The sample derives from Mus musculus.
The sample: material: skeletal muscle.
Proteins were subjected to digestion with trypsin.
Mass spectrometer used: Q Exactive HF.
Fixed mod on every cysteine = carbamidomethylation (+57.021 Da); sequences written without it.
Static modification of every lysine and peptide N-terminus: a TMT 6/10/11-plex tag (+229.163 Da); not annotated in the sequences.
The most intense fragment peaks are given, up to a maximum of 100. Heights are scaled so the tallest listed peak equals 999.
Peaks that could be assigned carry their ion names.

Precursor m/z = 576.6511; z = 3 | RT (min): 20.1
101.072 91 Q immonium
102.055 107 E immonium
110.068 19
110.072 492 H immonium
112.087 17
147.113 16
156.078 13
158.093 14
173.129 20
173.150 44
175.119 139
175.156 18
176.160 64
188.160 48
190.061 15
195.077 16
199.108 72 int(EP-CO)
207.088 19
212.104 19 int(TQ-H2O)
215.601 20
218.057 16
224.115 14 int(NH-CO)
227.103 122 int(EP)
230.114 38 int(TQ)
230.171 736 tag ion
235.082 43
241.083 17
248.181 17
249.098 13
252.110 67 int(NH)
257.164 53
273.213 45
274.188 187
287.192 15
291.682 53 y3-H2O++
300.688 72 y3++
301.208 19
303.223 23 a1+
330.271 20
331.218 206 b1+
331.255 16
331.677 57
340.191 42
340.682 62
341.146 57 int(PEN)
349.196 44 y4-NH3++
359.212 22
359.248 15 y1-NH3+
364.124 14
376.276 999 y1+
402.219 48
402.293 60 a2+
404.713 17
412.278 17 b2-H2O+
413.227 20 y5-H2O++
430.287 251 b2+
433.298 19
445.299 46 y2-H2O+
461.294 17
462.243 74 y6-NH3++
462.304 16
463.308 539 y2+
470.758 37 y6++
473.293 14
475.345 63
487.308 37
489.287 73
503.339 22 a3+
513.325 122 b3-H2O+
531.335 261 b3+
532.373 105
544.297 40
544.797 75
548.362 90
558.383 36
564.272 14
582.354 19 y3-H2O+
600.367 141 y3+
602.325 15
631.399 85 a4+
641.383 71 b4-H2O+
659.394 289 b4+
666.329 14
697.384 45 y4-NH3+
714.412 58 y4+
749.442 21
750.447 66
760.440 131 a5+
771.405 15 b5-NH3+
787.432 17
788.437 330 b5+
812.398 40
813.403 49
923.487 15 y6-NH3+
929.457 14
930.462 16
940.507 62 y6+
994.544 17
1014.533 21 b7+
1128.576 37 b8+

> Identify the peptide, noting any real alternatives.
TVTQEPENHSK, very strong

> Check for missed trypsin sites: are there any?
Zero.

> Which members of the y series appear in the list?
y1, y2, y3, y4 and y6.